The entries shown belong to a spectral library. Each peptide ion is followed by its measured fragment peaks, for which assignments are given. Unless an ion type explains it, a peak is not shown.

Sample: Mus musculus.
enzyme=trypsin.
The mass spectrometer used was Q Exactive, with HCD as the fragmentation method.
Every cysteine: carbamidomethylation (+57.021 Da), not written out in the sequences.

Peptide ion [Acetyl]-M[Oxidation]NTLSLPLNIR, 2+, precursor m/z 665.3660
158.0916 4 y1-NH3
162.0586 5 a1
175.1185 36 y1
188.1030 21 internal-NT-CO
190.0531 100 b1
198.0878 22 internal-NT-H2O
200.1393 5 internal-LN-CO
216.0982 37 internal-NT
228.1329 6 internal-LN
240.0989 4 b2-CH4SO
288.2027 7 y2
304.0959 12 b2
325.1886 8 internal-PLN
341.1459 3 b3-CH4SO
385.2204 7 y3-NH3
387.1322 55 b3-H2O
402.2471 14 y3
405.1438 32 b3
500.2180 4 b4-H2O
595.3550 15 y5-NH3
612.3832 75 y5
725.4691 23 y6
812.4962 79 y7
925.5869 39 y8
1140.6761 8 y10
Estimated confidence: 99%

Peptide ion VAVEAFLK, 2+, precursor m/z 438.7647
171.1127 100 b2
201.0872 9 internal-EA
201.1225 12 internal-VE-CO
219.1135 11 internal-AF
229.1177 33 internal-VE
260.1964 37 y2
300.1554 58 internal-AVE
348.1544 18 internal-EAF
371.1933 12 internal-AVEA
407.2651 28 y3
478.3014 40 y4
589.3311 10 y5-H2O
607.3401 29 y5
706.4110 38 y6
777.4502 13 y7
Estimated confidence: 99%

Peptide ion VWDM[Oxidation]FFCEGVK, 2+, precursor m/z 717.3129
159.0916 100 W immonium
187.0704 3 internal-EG
246.1806 3 y2
258.1603 54 a2
263.0689 12 internal-DM[Oxidation]
286.1544 26 b2
290.0806 10 internal-CE
295.1437 2 internal-FF
302.1139 12 internal-WD
303.2013 20 y3
308.1060 2 internal-FC
347.1021 10 internal-CEG
401.1819 11 b3
410.1369 5 internal-DM[Oxidation]F
432.2431 14 y4
449.1460 3 internal-WDM[Oxidation]
592.2771 26 y5
739.3375 25 y6
886.4088 19 y7
969.4492 11 y8-CH4SO
1033.4620 4 y8
1084.4795 36 y9-CH4SO
1148.4854 9 y9
Estimated confidence: 99%

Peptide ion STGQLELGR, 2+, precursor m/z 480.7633
158.0919 11 y1-NH3
161.0921 63 a2
171.0765 31 b2-H2O
175.1191 45 y1
186.0874 33 internal-GQ
189.0870 59 b2
215.1145 8 y2-NH3
232.1401 33 y2
243.1338 9 internal-LE
345.2242 45 y3
456.2563 10 y4-H2O
474.2687 60 y4
587.3519 59 y5
715.4088 7 y6
772.4305 100 y7
Estimated confidence: 90%